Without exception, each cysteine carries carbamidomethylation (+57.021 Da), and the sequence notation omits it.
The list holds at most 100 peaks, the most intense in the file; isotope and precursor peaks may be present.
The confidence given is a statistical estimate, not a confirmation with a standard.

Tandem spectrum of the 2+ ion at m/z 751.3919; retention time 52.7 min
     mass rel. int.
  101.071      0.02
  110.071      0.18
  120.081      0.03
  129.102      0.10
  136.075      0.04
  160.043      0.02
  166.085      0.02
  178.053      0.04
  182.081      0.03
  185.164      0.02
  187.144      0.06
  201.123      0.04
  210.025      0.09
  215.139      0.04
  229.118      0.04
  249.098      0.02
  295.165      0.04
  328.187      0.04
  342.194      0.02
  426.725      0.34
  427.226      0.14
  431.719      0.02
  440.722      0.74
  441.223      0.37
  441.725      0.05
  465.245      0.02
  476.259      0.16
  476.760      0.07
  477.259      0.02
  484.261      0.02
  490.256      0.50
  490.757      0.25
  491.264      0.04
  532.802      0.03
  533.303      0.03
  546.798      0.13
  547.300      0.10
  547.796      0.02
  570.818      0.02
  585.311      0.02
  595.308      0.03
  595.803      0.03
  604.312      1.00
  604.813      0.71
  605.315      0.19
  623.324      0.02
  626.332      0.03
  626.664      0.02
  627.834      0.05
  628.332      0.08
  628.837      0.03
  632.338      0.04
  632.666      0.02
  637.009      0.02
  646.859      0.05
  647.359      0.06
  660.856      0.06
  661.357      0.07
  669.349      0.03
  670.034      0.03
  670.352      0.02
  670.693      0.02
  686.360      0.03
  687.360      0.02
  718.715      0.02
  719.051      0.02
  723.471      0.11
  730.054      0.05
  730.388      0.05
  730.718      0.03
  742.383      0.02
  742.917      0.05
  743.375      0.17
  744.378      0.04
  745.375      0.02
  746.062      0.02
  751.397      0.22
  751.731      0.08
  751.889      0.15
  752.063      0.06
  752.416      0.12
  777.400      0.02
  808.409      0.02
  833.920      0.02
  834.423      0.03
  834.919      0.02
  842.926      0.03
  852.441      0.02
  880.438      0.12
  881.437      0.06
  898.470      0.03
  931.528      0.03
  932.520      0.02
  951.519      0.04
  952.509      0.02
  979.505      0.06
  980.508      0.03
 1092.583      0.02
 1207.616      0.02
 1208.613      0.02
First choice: ANRAATTGHVIDIY (prob. 99%)
Formula: C65H104N20O21; Protein: Protein transport protein Sec23A (SEC23A, Q15436); Protein positions: 335-348; Species: Homo sapiens; Stretches of unproven order: A1-A5
Assigned peaks: H immonium = 110.071, Y immonium = 136.075, y_1 = 182.081, internal-ID-CO = 201.123, internal-ID = 229.118, y_2 = 295.165, internal-VID = 328.187, b_9-H2O 2+ = 431.719, b_9 2+ = 440.722, b_9 2+ M+1 = 441.223, b_9 2+ M+2 = 441.725, internal-HVID = 465.245, b_5 = 484.261, b_10 2+ = 490.256, b_10 2+ M+1 = 490.757, b_10 2+ M+2 = 491.264, b_11 2+ = 546.798, b_11 2+ M+1 = 547.300, b_6 = 585.311, b_12-H2O 2+ = 595.308, b_12 2+ = 604.312, b_12 2+ M+1 = 604.813, b_12 2+ M+2 = 605.315, b_13 2+ = 660.856, b_13 2+ M+1 = 661.357, b_7 = 686.360, b_7 M+1 = 687.360, p-H2O 2+ = 742.383, b_8 = 743.375, b_8 M+1 = 744.378, b_8 M+2 = 745.375, a_9 = 852.441, b_9 = 880.438, b_9 M+1 = 881.437, b_10 = 979.505, b_10 M+1 = 980.508, b_11 = 1092.583, b_12 = 1207.616, b_12 M+1 = 1208.613

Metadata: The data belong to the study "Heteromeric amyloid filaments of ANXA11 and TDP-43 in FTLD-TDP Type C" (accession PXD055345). organism=Homo sapiens. Sample conditions: material: prefrontal cortex, sarkosyl-insoluble filament extract; clinical group: FTLD-TDP type C; extract: sarkosyl-insoluble, chymotrypsin digest; fraction: 3. enzyme=chymotrypsin. Acquisition details: instrument Q Exactive Plus, fragmentation HCD.